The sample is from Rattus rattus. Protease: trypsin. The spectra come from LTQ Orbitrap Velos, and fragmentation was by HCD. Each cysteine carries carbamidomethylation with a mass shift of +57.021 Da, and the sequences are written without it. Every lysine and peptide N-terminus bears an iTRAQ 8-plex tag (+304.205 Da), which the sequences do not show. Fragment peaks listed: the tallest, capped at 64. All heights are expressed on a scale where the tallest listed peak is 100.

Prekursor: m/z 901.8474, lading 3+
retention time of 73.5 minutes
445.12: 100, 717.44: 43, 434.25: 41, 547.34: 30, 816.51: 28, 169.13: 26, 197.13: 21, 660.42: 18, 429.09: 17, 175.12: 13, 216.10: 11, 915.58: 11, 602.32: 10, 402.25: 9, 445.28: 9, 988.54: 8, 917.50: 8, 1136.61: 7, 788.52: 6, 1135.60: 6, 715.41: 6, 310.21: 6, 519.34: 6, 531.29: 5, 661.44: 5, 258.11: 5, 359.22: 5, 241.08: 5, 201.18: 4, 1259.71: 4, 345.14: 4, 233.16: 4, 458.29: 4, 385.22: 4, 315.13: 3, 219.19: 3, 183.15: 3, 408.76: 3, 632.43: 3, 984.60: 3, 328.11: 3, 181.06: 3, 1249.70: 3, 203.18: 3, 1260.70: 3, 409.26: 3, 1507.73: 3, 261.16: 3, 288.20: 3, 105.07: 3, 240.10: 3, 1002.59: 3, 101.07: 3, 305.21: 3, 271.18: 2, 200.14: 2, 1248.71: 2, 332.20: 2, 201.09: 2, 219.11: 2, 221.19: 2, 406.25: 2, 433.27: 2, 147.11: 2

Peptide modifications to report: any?
No, there is none to report.

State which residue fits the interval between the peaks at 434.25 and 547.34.
A gap of 113.09 fits leucine or isoleucine (L/I), residue mass 113.08.

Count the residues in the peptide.
Residue count: 22.

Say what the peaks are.
y1 +R 175.12
y2 +I 288.20
y3 +N 402.25
y4 +E 531.29
y5 +A 602.32
y6 +I 715.41
y8 +TT 917.50
y9 +A 988.54
y10 +F 1135.60
y11 +L 1248.71
b1 +E 434.25
b2 +I 547.34
b3 +I 660.42
b4 +G 717.44
b5 +V 816.51
b6 +V 915.58
b9 +SQE 1259.71
y2-NH3 271.18
y3-NH3 385.22
b7-H2O 984.60
a1 406.25
a2 519.34
a3 632.43
a5 788.52
internal-PV-CO 169.13
internal-PV 197.13
internal-AE 201.09
internal-SQ 216.10
internal-FA 219.11
internal-LF-CO 233.16
internal-QE-H2O 240.10
internal-QE 258.11
internal-LF 261.16
internal-PVL 310.21
internal-AEN 315.13
internal-LFA 332.20
internal-SQE 345.14
immonium Q 101.07
cleaved tag 305.21
b3 13C 661.44
y10 13C 1136.61
y11 13C 1249.70
b9 13C 1260.70

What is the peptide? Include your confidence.
EIIGVVSQEPVLFATTIAENIR
Confidence in the match: 0.99

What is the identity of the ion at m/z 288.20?
m/z: 288.20 | Ion: y2 | Description: the last 2 residues (IR), charge 1+

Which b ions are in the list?
b1, b2, b3, b4, b5, b6 and b9.

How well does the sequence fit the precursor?
The calculated m/z equals 901.8460; accordingly, the error equals +1.6 ppm.

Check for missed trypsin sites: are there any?
It has none.